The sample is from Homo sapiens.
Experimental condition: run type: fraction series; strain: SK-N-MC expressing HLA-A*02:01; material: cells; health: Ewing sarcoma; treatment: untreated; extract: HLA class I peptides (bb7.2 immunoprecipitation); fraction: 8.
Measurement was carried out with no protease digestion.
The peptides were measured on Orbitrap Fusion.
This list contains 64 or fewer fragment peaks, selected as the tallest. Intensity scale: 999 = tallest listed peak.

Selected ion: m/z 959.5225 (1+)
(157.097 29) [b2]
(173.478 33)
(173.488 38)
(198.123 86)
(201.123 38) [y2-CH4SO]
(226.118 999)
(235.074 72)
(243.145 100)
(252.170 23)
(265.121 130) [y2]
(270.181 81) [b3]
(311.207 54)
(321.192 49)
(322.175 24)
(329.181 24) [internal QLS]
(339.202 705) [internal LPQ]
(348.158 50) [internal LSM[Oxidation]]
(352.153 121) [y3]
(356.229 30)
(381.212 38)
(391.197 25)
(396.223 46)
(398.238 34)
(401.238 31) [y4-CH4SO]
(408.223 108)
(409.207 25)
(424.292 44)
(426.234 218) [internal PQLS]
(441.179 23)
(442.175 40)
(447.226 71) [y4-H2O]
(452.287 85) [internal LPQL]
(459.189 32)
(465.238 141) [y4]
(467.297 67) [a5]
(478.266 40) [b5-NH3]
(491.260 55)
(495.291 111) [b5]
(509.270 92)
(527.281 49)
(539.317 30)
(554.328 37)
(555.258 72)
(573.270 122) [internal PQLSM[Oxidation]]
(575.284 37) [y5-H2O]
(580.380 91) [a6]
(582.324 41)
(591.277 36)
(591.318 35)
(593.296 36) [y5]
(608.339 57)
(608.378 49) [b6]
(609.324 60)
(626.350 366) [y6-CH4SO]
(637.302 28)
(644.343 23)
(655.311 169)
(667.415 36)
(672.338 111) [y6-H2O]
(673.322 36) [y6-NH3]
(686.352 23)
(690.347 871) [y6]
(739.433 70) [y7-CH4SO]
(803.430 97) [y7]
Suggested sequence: GVLPQLSM[Oxidation]V (almost certain, 99%)
PTMs: oxidation on M8; Molecular formula: C42H74N10O13S; Monoisotopic mass: 958.5158 Da; Protein: DNA replication licensing factor MCM2 (MCM2, P49736); Order taken from the database: G1-V2, M8-V9